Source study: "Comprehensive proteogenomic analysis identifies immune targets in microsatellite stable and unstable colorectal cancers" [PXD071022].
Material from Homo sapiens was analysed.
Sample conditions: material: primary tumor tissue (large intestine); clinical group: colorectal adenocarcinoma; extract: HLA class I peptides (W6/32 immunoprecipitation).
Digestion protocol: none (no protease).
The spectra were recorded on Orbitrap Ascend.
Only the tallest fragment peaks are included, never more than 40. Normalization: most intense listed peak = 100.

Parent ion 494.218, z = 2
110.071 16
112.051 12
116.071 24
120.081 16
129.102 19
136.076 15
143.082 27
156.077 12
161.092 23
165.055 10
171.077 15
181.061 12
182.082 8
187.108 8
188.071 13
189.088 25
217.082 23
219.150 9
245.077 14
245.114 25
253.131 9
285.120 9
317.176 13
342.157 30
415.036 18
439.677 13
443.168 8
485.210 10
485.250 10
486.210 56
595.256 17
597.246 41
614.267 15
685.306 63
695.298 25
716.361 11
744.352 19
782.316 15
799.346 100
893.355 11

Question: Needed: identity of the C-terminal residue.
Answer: Tryptophan, symbol W.

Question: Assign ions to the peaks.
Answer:
342.157	y2 +HW
486.210	y4 +GS
614.267	y5 +Q
685.306	y6 +A
799.346	y7 +N
189.088	b2 +ST
597.246	y5-NH3
782.316	y7-NH3
171.077	b2-H2O
285.120	b3-H2O
161.092	a2
485.210	prec-H2O^2
110.071	immonium H

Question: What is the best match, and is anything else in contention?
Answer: STNAQGSHW, probability 99%

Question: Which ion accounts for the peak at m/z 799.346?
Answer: At m/z 799.346 the ion is y7, which denotes the last 7 residues (NAQGSHW), charge 1+.

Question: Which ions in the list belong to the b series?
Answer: b2.